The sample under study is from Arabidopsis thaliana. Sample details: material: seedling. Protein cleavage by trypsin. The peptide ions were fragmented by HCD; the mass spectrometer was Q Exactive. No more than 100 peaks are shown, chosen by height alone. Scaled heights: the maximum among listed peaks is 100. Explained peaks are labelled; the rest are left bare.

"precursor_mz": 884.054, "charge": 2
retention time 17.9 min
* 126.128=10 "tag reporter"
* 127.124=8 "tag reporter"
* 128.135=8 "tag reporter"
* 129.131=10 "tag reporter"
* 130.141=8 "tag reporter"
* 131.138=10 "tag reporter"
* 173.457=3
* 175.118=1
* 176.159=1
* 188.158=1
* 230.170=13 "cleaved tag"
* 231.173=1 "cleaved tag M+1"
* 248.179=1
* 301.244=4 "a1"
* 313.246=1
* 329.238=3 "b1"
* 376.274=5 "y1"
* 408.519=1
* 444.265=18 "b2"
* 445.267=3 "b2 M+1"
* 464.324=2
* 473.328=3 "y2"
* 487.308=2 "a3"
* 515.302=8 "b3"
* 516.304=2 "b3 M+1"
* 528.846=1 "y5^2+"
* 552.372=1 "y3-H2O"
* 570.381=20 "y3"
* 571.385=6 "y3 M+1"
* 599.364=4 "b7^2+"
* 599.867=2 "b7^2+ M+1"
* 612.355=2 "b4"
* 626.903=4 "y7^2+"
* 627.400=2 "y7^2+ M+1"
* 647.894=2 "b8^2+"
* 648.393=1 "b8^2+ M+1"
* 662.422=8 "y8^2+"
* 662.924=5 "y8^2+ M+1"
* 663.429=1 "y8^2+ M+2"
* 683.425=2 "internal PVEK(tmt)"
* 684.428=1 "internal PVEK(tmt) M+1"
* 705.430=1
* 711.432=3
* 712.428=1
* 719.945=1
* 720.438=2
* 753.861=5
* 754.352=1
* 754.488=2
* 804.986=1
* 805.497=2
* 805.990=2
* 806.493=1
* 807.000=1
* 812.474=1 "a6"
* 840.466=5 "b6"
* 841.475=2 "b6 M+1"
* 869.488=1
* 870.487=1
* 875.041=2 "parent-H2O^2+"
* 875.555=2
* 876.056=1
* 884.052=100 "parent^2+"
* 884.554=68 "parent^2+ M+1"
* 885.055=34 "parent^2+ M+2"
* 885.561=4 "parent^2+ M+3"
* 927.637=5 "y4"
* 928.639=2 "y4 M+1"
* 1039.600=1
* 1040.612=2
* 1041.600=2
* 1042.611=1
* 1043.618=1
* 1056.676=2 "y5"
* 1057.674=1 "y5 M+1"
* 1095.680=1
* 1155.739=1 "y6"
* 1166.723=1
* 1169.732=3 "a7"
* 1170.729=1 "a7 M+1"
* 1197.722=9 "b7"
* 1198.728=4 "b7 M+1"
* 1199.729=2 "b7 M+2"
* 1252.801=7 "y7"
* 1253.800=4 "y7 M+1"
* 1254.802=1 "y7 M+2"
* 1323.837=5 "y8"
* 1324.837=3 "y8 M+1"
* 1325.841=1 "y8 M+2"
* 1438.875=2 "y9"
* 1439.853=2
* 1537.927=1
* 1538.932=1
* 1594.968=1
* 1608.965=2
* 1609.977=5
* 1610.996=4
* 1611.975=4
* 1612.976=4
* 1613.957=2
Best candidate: (tmt)-VDAPVEK(tmt)PPK(tmt) (99%)
PTMs: a TMT 6/10/11-plex tag on the N-terminus, a TMT 6/10/11-plex tag on K7 and a TMT 6/10/11-plex tag on K10
Chemical formula: C73[13C]12H142N15[15N]3O21
Matched intensity: 86%
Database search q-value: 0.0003